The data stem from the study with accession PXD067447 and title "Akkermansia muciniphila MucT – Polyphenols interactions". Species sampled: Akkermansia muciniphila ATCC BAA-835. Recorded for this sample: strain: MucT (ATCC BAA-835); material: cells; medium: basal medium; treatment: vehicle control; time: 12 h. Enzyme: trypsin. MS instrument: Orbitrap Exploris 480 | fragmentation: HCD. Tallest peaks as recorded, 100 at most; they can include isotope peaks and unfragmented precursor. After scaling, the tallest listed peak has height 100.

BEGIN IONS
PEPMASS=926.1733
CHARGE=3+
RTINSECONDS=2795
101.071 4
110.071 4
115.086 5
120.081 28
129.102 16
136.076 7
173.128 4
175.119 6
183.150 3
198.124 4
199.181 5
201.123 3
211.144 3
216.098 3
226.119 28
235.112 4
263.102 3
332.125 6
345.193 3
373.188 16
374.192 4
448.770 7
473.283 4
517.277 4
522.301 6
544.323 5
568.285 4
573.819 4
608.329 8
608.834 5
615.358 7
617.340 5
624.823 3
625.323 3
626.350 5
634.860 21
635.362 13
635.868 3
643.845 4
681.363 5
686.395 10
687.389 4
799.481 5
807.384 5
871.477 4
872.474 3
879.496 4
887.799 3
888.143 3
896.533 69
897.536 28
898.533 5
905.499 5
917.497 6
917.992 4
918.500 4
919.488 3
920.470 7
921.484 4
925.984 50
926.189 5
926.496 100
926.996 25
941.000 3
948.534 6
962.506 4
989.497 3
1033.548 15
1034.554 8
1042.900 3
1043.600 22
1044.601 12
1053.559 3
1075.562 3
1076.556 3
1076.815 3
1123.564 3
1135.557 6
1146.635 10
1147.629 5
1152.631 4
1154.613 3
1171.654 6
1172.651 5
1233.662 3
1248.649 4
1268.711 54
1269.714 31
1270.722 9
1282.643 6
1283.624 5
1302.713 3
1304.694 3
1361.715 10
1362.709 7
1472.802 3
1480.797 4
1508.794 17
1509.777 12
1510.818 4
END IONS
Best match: LIPHPEAFGALSAGFPQFPLAAAAVQR
Posterior probability: 0.99
Alternative assignments: none found
Formula: C131H198N34O33
Calculated mass: 2775.4861 Da
Error: +4.3 ppm
Intensity explained: 62%
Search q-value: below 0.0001
Measured neutral mass: 2775.498 Da
Order taken from the database: L1-E6, A7-F8, A24-Q26
Fragment annotation:
- immonium Q, 101.071
- immonium H, 110.071
- immonium F, 120.081
- int(LS-CO), 173.128
- y1, 175.119
- int(IP-CO), 183.150
- int(PQ-CO), 198.124
- a2, 199.181
- int(LS), 201.123
- int(IP), 211.144
- int(SAG), 216.098
- int(PQ), 226.119
- int(FPQ), 373.188
- int(FPQ) 13C, 374.192
- y9^2, 448.770
- y4, 473.283
- b10^2, 517.277
- y10^2, 522.301
- y5, 544.323
- b11^2, 573.819
- b12-H2O^2, 608.329
- b12-H2O^2 13C, 608.834
- y6, 615.358
- b12^2, 617.340
- y12-NH3^2, 626.350
- y12^2, 634.860
- y12^2 13C, 635.362
- y12^2 13C2, 635.868
- b13-H2O^2, 643.845
- b14^2, 681.363
- y7, 686.395
- b6, 687.389
- y8, 799.481
- y9-NH3, 879.496
- y9, 896.533
- y9 13C, 897.536
- y9 13C2, 898.533
- b8, 905.499
- b18^2, 941.000
- b9, 962.506
- b10, 1033.548
- b10 13C, 1034.554
- y10, 1043.600
- y10 13C, 1044.601
- b11, 1146.635
- b11 13C, 1147.629
- y11, 1171.654
- y11 13C, 1172.651
- b12, 1233.662
- y12, 1268.711
- y12 13C, 1269.714
- y12 13C2, 1270.722
- b13, 1304.694
- b14, 1361.715
- b14 13C, 1362.709
- y14, 1472.802
- a15, 1480.797
- b15, 1508.794